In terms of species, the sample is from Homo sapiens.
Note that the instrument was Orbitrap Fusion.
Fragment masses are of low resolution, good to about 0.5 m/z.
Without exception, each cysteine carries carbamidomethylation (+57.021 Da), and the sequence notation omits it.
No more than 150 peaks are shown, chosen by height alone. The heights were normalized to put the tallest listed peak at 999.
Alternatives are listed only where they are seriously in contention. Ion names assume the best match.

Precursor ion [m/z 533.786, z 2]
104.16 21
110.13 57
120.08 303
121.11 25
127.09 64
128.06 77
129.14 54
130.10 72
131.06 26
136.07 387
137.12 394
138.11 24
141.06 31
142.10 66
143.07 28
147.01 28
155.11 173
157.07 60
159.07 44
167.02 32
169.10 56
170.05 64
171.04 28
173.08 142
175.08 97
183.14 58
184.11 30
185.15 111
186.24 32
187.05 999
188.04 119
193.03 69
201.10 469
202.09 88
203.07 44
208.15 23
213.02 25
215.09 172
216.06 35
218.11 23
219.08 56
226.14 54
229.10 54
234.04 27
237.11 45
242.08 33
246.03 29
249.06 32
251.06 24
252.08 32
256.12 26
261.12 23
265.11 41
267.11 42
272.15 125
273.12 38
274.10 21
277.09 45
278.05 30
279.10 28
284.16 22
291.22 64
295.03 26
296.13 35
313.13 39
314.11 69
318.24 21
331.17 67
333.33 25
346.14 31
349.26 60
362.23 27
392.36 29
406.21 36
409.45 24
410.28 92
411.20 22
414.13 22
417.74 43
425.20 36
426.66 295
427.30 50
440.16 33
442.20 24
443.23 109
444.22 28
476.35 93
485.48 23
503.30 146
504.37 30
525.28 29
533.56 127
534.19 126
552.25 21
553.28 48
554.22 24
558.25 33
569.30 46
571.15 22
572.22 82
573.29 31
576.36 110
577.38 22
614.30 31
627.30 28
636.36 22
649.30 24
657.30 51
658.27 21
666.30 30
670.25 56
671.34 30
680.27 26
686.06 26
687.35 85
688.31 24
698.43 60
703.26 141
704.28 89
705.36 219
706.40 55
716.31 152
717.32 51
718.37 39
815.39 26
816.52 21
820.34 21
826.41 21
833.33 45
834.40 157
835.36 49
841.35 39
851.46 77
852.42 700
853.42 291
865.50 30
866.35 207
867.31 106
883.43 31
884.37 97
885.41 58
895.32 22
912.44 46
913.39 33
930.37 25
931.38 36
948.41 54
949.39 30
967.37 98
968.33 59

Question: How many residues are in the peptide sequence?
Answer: It contains 9 residues.

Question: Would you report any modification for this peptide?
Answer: Yes: a heavy SILAC label on R5 and a heavy SILAC label on K9.

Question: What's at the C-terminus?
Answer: The residue is lysine (K).

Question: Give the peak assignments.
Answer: 155.11 = y1 +K[Label:13C(6)15N(2)], 226.14 = y2 +A, 313.13 = y3 +S, 410.28 = y4 +P, 576.36 = y5 +R[Label:13C(6)15N(4)], 705.36 = y6 +E, 852.42 = y7 +F, 426.66 = y7++, 476.35 = y8++ +V, 215.09 = b2 +DV, 362.23 = b3 +F, 657.30 = b5 +ER[Label:13C(6)15N(4)], 841.35 = b7 +PS, 912.44 = b8 +A, 137.12 = y1-H2O, 208.15 = y2-H2O, 687.35 = y6-H2O, 834.40 = y7-H2O, 187.05 = a2, 120.08 = imm(F), 411.20 = y4 iso1, 577.38 = y5 iso1, 658.27 = b5 iso1, 706.40 = y6 iso1, 853.42 = y7 iso1, 913.39 = b8 iso1

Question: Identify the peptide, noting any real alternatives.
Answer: DVFER[Label:13C(6)15N(4)]PSAK[Label:13C(6)15N(2)] [99%]

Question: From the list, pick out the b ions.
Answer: b2, b3, b5, b7 and b8.